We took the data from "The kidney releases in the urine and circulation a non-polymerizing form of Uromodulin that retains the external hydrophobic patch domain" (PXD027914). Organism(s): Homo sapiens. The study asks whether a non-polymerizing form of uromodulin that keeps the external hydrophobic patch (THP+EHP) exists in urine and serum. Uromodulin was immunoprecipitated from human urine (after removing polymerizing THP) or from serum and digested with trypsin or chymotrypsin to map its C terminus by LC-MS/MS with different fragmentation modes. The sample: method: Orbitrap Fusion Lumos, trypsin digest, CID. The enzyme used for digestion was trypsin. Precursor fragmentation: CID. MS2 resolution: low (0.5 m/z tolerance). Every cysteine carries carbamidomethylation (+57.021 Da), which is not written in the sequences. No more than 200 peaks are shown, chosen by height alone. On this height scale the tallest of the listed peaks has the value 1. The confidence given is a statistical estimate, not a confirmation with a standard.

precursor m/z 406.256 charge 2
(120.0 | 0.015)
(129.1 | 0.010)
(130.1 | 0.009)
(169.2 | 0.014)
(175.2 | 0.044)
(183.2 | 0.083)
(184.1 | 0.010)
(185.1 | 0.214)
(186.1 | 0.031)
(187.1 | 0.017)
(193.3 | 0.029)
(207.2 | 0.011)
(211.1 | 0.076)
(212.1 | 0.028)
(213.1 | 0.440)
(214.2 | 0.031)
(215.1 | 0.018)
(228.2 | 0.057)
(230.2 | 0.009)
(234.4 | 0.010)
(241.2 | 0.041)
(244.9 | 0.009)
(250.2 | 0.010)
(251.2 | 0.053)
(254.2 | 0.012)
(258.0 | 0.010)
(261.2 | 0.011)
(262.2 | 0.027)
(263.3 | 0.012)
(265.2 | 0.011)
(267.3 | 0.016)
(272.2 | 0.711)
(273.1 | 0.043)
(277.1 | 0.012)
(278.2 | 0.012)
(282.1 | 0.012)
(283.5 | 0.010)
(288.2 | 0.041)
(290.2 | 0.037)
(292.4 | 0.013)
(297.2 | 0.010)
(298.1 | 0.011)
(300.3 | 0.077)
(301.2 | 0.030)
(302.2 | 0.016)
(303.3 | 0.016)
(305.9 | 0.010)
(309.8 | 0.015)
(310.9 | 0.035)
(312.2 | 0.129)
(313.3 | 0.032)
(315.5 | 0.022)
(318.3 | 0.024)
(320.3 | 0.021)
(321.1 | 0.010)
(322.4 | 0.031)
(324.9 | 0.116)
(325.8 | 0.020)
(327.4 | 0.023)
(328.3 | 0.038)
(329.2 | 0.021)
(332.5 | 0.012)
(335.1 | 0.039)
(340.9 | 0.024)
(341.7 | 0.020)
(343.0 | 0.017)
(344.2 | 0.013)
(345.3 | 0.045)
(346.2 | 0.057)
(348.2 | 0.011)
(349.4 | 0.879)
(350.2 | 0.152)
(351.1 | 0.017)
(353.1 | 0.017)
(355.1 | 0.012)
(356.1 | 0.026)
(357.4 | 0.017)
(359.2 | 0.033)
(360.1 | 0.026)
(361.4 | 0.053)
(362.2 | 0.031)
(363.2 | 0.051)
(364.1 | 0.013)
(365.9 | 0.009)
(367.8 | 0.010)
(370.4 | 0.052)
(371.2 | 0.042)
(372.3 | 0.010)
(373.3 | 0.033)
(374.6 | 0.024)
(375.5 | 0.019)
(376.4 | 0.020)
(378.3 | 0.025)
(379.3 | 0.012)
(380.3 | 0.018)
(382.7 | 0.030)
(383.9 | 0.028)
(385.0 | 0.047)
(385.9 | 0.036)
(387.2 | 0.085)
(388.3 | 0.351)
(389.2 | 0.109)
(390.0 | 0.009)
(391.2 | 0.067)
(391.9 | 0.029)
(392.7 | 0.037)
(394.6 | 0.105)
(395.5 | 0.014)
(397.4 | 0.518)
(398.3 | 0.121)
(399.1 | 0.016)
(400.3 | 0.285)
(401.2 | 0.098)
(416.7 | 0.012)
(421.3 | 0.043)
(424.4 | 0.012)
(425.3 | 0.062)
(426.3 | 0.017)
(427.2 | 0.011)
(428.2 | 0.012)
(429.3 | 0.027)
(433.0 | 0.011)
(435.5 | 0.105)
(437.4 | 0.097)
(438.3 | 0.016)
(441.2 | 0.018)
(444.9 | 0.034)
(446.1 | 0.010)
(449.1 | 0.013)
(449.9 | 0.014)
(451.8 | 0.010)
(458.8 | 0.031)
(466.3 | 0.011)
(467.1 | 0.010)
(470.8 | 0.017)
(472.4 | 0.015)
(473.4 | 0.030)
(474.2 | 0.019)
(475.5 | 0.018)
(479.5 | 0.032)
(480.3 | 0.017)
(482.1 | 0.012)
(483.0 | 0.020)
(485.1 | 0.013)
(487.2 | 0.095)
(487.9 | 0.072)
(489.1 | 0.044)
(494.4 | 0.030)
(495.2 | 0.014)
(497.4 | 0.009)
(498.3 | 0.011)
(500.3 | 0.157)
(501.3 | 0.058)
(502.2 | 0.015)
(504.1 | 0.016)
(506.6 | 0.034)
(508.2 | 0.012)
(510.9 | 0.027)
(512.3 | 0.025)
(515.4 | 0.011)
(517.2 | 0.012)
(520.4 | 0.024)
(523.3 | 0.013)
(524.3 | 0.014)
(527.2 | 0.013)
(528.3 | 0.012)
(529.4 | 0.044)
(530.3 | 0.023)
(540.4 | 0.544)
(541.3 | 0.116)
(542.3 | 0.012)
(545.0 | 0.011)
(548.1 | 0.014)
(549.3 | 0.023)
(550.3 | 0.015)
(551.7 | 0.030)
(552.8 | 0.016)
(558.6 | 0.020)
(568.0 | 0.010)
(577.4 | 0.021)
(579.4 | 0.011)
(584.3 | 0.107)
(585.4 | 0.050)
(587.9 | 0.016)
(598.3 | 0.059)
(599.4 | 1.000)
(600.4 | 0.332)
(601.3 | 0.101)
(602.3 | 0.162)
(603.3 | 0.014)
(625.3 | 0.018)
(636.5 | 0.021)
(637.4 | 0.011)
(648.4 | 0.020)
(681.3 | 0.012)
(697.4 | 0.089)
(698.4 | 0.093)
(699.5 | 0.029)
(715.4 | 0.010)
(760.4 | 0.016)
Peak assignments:
y1+: 175.2
y2+: 272.2
y3+: 387.2
y4+: 500.3
y5+: 599.4
y6+: 698.4
b2+: 213.1
b3+: 312.2
b4+: 425.3
b5+: 540.4
a2+: 185.1
prec-H2O++: 397.4
b4+ isotope: 426.3
y4+ isotope: 501.3
b5+ isotope: 541.3
y5+ isotope: 600.4
y6+ isotope: 699.5
Putative peptide: LVVLDPR, probability 99%
Modified residues: none
Elemental formula: C37H66N10O10
Calculated mass: 810.4963 Da
Bonds covered: 6 of 6
Specificity: one end was not made by the enzyme